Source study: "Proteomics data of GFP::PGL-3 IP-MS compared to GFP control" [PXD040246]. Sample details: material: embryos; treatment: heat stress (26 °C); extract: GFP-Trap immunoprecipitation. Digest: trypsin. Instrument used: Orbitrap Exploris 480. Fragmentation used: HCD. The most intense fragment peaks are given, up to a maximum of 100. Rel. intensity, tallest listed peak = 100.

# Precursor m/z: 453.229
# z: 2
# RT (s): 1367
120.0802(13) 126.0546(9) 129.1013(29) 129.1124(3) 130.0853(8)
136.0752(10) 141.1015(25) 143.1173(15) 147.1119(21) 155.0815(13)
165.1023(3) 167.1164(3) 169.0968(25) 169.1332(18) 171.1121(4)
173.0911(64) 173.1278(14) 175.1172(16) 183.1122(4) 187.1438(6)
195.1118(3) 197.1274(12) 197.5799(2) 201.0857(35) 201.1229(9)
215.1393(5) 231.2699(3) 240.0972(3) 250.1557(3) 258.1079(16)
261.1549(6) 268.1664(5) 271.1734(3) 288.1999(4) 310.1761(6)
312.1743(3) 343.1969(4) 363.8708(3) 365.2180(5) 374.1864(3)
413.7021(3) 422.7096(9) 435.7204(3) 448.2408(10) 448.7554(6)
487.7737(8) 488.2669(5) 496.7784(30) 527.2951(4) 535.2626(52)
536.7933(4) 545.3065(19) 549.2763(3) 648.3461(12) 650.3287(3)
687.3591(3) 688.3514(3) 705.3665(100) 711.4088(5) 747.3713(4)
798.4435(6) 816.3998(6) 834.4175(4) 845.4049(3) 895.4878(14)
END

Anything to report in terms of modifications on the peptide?
Modified: yes (carbamidomethylation on C6).

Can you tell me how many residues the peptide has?
Its length is 8 residues.

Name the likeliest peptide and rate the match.
AEGLSC(cam)LR
Probability correct: 99%

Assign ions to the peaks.
175.12 = y1, 288.20 = y2, 448.24 = y3, 535.26 = y4, 648.35 = y5, 705.37 = y6, 834.42 = y7, 201.09 = b2, 258.11 = b3, 271.17 = y2-NH3, 687.36 = y6-H2O, 688.35 = y6-NH3, 816.40 = y7-H2O, 240.10 = b3-H2O, 173.09 = a2, 143.12 = GL-CO internal, 171.11 = GL internal, 173.13 = LS-CO internal, 183.11 = LS-H2O internal, 201.12 = LS internal, 129.11 = immonium R

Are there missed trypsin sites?
No.